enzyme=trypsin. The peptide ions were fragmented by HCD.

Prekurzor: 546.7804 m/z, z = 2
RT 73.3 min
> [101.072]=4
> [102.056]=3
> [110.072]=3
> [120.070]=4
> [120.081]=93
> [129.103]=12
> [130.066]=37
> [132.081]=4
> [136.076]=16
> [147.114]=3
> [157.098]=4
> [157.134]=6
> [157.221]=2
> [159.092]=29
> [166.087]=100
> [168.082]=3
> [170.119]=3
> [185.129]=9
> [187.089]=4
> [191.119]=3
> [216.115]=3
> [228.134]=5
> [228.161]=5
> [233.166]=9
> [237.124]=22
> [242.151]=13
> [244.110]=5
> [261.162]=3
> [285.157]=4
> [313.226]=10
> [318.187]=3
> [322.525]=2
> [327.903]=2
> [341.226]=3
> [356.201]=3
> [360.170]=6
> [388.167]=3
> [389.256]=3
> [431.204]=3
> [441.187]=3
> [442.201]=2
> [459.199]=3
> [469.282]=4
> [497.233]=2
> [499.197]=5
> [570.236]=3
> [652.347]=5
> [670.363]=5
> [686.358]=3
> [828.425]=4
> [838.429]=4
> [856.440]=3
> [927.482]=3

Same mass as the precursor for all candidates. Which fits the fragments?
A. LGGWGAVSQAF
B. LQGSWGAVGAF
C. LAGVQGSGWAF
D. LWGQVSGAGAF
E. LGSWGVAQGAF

LAGVQGSGWAF, candidate C. Matches among the b and y ions: 5 for A, 5 for B, 8 for C, 4 for D and 4 for E.

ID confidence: 99%
Matched peaks: 166.09 = y1, 237.12 = y2, 185.13 = b2, 242.15 = b3, 341.23 = b4, 469.28 = b5, 670.36 = b8, 856.44 = b9, 927.48 = b10, 652.35 = b8-H2O, 838.43 = b9-H2O, 157.13 = a2, 313.23 = a4, 129.10 = int(GV-CO), 157.10 = int(GV), 216.12 = int(GW-CO), 228.13 = int(VQ), 244.11 = int(GW), 285.16 = int(GVQ), 388.17 = int(GSGW), 101.07 = immonium Q, 120.08 = immonium F, 159.09 = immonium W